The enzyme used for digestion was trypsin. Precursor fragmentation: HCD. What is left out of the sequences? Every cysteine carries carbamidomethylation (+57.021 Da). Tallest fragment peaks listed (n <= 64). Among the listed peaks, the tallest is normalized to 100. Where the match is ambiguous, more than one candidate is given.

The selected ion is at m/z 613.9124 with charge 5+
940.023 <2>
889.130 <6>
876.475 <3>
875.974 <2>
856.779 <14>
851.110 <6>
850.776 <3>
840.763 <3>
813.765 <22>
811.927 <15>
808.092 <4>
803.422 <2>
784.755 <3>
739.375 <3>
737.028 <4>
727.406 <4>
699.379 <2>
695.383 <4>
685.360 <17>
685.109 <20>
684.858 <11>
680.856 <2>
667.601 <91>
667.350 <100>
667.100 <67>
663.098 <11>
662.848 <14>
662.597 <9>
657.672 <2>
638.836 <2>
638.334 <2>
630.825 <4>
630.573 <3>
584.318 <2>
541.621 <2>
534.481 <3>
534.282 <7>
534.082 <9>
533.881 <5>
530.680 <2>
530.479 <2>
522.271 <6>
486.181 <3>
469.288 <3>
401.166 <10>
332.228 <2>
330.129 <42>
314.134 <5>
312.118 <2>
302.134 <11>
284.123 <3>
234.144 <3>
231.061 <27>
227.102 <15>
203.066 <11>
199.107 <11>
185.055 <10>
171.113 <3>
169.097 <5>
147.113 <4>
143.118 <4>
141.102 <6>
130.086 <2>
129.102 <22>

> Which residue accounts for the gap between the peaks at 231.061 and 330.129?
Spacing 99.068 -> valine (V), residue mass 99.068.

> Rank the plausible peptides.
DDVAPESGDTTVKKPESKKEQTPEHGKK
Estimated probability: 99%

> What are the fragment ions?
{"y1": 147.113, "y3": 332.228, "y4": 469.288, "y6": 695.383, "y14++": 811.927, "y14+++": 541.621, "y15++": 875.974, "y15+++": 584.318, "y16++": 940.023, "y19+++": 727.406, "y21+++": 784.755, "y22+++": 813.765, "y23+++": 856.779, "y24+++": 889.130, "b2": 231.061, "b3": 330.129, "b4": 401.166, "y1-H2O": 129.102, "y1-NH3": 130.086, "b3-H2O": 312.118, "a2": 203.066, "a3": 302.134, "internal PES": 314.134, "internal PESGD": 486.181, "y15++ isotope": 876.475}

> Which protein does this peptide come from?
Ribosomal L1 domain-containing protein 1 (RSL1D1, O76021), residues 319 to 346.